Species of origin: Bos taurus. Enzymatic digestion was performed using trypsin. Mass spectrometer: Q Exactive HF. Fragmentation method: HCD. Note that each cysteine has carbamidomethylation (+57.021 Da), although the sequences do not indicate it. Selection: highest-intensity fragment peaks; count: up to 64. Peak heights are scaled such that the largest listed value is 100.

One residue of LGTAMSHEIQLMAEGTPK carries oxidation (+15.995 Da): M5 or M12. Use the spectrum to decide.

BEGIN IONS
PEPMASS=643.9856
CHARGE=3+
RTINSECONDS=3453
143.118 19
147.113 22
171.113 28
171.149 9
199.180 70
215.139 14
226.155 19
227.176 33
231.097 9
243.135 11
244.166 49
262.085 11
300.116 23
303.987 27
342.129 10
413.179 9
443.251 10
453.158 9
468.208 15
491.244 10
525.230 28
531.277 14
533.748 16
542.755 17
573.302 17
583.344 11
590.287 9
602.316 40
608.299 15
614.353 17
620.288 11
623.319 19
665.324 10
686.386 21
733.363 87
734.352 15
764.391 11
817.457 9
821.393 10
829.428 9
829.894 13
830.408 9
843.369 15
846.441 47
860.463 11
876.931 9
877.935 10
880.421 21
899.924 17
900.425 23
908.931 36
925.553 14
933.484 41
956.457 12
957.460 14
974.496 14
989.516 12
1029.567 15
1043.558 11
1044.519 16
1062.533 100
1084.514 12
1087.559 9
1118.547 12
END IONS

M5 is the site: LGTAM(ox)SHEIQLMAEGTPK. Putting the modification on M5 matches b10++ at 542.755, y7 at 733.363 and y8 at 846.441; putting it on M12 does not.

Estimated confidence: 0.99
Explained peaks: 733.363 (y7), 244.166 (y2), 846.441 (y8), 602.316 (y6), 908.931 (y17++), 171.113 (b2), 900.425 (y17-NH3++), 147.113 (y1), 880.421 (y16++), 226.155 (y2-H2O), 143.118 (a2), 542.755 (b10++), 899.924 (y17-H2O++), 533.748 (b10-H2O++), 843.369 (b8), 974.496 (y9), 215.139 (int(EI-CO)), 531.277 (y5), 957.460 (y9-NH3), 829.894 (y15++), 1084.514 (b10), 956.457 (b9), 243.135 (int(EI)), 821.393 (y15-NH3++), 876.931 (y17-CH4SO++), 413.179 (b8-H2O++), 590.287 (b11-H2O++), 829.428 (y8-NH3)